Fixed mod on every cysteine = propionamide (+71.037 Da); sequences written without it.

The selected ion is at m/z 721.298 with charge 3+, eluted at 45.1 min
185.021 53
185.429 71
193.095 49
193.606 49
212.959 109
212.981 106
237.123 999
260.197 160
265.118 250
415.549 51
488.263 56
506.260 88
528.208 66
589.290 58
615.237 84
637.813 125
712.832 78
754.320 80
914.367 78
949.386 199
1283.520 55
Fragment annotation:
| m/z | ion |
|---|---|
| 260.20 | y2 |
| 506.26 | y4 |
| 1283.52 | y10 |
| 754.32 | y12^2 |
| 949.39 | y16^2 |
| 265.12 | b2 |
| 488.26 | y4-H2O |
| 237.12 | a2 |
Rank 1: TYAGMMHSSCQQEMMDIK (probable, 90%)
Modifications: only the fixed ones
Elemental formula: C87H140N24O30S5
Monoisotopic mass: 2160.8771 Da
Bonds covered: 5 of 17
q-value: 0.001
Measured neutral mass: 2160.872 Da
Order not fixed by the main ion series: T1-Y2, A3-M6, H7-S8, S9-M14, M15-D16, I17-K18

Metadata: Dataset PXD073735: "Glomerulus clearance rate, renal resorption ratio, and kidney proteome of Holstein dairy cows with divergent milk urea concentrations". Sampled organism(s): Bos taurus. Recorded for this sample: strain: German Holstein; material: kidney cortex and medulla; medium: total mixed ration, 15% crude protein. Proteins were cut into peptides with trypsin. The spectra were recorded on Q Exactive HF.